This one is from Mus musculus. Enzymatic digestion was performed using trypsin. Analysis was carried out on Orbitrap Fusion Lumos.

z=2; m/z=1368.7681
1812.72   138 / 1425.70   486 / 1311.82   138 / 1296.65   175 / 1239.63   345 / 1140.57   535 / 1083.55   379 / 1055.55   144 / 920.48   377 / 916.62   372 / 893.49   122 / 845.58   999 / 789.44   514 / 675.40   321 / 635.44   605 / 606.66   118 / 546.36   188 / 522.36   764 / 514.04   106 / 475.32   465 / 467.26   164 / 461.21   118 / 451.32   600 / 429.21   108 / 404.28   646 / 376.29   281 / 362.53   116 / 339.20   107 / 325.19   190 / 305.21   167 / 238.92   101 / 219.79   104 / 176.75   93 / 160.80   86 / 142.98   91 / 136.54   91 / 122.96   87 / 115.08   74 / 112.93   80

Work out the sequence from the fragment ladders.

The uncharged mass of the precursor at m/z 1368.7681 (2+) is 2735.522 Da.

y series from the C-terminal end, starting value H2O + H+ (19.018):
y1 451.32: +432.30 = K(+304.21)
y2 522.36: +71.04 = A
y3 635.44: +113.08 = L/I
y5 845.58: +210.14 = a mass that would fit L/I + P
y6 916.62: +71.04 = A
y(n) 1311.82: +395.20 = an unresolved gap
Remaining mass between the last y ion and MH+: 1424.71 = an unresolved gap

b series, read from the N-terminus, starting from a proton (1.007):
b1 404.28: +403.27 = V with the terminal +304.21
b2 475.32: +71.04 = A
b3 546.36: +71.04 = A
b4 675.40: +129.04 = E
b5 789.44: +114.04 = N
b6 920.48: +131.04 = M
b7 1083.55: +163.07 = Y
b8 1140.57: +57.02 = G
b9 1239.63: +99.06 = V
b10 1296.65: +57.02 = G
b11 1425.70: +129.05 = E

Combined: (+304.21)-VAAENMYGVGE[gap 395.20]A[gap 210.14]LAK(+304.21). These steps give only the mass of each gap. L = Leu or Ile.

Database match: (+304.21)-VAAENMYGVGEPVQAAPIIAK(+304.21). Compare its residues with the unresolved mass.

395.20: PVQA, 395.217 by calculation
210.14: PI, 210.137 by calculation
Whole peptide: calculated 2735.518 Da, measured 2735.522.

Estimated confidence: almost certain
Ion assignments:
305.21,intact tag
325.19,internal PVQ
376.29,a(1)+
404.28,b(1)+
451.32,y(1)+
467.26,internal PVQAA
475.32,b(2)+
522.36,y(2)+
546.36,b(3)+
635.44,y(3)+
675.40,b(4)+
789.44,b(5)+
845.58,y(5)+
916.62,y(6)+
920.48,b(6)+
1055.55,a(7)+
1083.55,b(7)+
1140.57,b(8)+
1239.63,b(9)+
1296.65,b(10)+
1311.82,y(10)+
1425.70,b(11)+